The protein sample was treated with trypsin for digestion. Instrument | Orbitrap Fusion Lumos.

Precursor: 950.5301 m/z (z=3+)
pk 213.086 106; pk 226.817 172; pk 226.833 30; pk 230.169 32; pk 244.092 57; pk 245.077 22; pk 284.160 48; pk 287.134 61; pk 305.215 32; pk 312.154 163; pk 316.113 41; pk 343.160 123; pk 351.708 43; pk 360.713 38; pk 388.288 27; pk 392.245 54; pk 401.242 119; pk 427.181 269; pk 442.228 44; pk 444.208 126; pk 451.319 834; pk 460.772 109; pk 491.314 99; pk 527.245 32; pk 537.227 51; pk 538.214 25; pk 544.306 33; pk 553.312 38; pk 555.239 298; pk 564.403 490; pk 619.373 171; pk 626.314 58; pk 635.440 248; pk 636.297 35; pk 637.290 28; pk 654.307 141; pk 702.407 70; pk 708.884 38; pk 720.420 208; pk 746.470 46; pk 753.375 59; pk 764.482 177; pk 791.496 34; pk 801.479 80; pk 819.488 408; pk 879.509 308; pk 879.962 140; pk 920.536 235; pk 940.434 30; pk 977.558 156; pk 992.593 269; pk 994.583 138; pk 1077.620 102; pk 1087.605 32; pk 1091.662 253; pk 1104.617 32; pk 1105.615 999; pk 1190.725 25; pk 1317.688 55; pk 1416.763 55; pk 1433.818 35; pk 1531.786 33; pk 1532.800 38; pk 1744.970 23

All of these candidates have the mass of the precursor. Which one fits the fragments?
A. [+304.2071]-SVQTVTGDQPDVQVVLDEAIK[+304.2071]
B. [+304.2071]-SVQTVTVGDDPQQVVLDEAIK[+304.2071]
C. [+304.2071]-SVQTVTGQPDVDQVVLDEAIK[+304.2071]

Answer: C
Matched b and y ions stand at 17 for A, 15 for B and 21 for C.

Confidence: very high, 99%
Labelled peaks:
ion	m/z
b8+	1105.615
y1+	451.319
y2+	564.403
b5+	819.488
y5+	879.509
int. PDVDQ	555.239
int. PDVD	427.181
y6+	992.593
y7+	1091.662
y3+	635.440
b6+	920.536
b4+	720.420
y4+	764.482
b3+	619.373
int. PDV	312.154
b7+	977.558
int. PDVDQV	654.307
int. VDQ	343.160
int. PD	213.086
a8+	1077.620
b2+	491.314
b5-H2O+	801.479
b4-H2O+	702.407
int. TGQ	287.134
int. DQ	244.092
b11+	1416.763
b10+	1317.688
b1+	392.245
y4-H2O+	746.470
int. VDQV	442.228
int. DEA	316.113
b12+ iso1	1532.800
y10+	1433.818
a5+	791.496
b12+	1531.786
tag ion	305.215
b8-H2O+	1087.605
y8+	1190.725
y13+	1744.970
int. DE	245.077